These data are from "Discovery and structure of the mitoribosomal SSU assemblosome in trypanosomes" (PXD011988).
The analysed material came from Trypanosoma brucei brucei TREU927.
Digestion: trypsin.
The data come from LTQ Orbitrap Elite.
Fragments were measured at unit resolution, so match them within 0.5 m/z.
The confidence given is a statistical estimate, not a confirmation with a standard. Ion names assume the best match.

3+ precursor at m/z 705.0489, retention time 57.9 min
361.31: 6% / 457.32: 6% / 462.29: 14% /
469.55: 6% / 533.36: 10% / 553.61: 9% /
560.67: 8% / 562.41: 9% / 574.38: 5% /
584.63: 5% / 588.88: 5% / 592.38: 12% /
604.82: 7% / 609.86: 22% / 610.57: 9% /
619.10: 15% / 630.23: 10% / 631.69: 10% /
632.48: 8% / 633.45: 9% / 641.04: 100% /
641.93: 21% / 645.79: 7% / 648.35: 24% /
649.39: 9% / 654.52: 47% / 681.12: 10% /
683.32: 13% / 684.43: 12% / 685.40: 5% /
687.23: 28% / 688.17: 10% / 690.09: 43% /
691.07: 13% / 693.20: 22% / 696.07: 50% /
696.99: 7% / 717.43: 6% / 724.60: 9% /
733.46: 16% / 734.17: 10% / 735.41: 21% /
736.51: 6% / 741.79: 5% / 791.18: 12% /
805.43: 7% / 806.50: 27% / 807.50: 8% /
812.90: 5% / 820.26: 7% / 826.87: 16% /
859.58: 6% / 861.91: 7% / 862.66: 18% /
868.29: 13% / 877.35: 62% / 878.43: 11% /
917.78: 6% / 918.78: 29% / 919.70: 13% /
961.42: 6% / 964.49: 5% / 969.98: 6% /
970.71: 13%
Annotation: 361.31 (y2), 462.29 (y3), 533.36 (y4), 648.35 (y5), 735.41 (y6), 588.88 (y11^2), 562.41 (b11^2), 619.10 (b12^2), 654.52 (b13^2), 690.09 (b14^2), 733.46 (b15^2), 791.18 (b16^2), 826.87 (b17^2), 969.98 (b19^2), 717.43 (y6-H2O), 681.12 (b14-H2O^2), 724.60 (b15-H2O^2), 806.50 (y7 or b8-H2O), 877.35 (y8 or b18^2), 649.39 (y5 13C), 736.51 (y6 13C)
Leading candidate: LTDRLPAGIVSLAASDATWR (confidence 99%)
Modifications: none
Formula: C93H153N27O29
Precursor error: -3.7 ppm
Backbone bonds with an ion: 10 of 19
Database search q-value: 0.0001
Neutral mass: 2112.125 Da
Order not fixed by the main ion series: L1-I9, V10-S11